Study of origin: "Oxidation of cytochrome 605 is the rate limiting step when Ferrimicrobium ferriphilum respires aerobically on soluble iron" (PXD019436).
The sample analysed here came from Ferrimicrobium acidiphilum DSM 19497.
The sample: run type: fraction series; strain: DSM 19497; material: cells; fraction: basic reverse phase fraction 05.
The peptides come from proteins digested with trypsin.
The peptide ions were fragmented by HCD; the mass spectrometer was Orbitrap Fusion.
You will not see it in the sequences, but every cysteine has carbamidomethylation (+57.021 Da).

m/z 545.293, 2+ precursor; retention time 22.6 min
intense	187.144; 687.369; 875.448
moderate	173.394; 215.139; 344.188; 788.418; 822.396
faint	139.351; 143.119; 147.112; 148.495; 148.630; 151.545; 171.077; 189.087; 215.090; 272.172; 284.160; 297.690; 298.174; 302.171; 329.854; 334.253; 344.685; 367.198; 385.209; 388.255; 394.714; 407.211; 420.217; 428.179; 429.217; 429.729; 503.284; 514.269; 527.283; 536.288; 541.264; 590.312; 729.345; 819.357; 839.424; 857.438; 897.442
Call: TLSTPSDQLK
Confidence in the match: 99%
Also possible: none found
PTMs: none; Matched intensity: 82%; Source protein: D-alanyl-D-alanine carboxypeptidase (FEAC_08450, A0A0D8FWD0); Protein positions: 219-228; Organism: Ferrimicrobium acidiphilum; Order not shown by the fragments: T1-L2, Q8-L9
Fragment matches:
147.112 y1
171.077 int(ST-H2O)
187.144 a2
189.087 int(ST)
215.139 b2
284.160 b3-H2O
302.171 b3
344.188 y6(2+)
385.209 b4-H2O
388.255 y3
394.714 y7(2+)
428.179 int(PSDQ)
503.284 y4
536.288 p-H2O(2+)
541.264 int(PSDQL)
590.312 y5
687.369 y6
788.418 y7
857.438 y8-H2O
875.448 y8